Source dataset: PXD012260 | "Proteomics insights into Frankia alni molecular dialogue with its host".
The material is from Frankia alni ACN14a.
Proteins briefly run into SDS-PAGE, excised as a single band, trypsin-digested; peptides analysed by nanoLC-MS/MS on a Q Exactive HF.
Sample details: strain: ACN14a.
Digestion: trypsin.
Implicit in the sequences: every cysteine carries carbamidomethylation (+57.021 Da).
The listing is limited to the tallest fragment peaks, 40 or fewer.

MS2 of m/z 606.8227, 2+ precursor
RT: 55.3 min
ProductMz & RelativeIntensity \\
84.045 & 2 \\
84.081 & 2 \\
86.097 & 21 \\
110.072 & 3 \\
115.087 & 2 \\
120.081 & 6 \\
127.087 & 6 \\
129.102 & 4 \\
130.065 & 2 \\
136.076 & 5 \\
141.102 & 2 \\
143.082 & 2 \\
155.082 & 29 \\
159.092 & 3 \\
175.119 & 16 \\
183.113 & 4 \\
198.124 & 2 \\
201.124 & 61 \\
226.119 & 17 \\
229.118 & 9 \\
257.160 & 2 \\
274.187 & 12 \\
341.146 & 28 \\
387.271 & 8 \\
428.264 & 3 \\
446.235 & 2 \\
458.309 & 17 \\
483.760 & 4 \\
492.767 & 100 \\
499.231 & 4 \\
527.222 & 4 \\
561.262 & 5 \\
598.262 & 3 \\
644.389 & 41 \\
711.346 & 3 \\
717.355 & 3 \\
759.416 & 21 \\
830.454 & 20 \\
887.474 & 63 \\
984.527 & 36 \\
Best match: DLPGADWAIVR
Confidence in the match: near certain, 99%
Modifications: none
Precursor error: +0.8 ppm
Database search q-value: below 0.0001
Protein: Probable allantoicase (alc, Q0RQQ6)
Organism: Frankia alni
Stretches of unproven order: D1-L2
Peaks accounted for: 86.097 imm. L/I, 127.087 internal-PG-CO, 155.082 internal-PG, 159.092 imm. W, 175.119 y(1), 201.124 a(2), 226.119 internal-PGA, 229.118 b(2), 257.160 y(2)-NH3, 274.187 y(2), 341.146 internal-PGAD, 387.271 y(3), 458.309 y(4), 483.760 y(9)-H2O++, 492.767 y(9)++, 527.222 internal-PGADW, 598.262 internal-PGADWA, 644.389 y(5), 759.416 y(6), 830.454 y(7), 887.474 y(8), 984.527 y(9)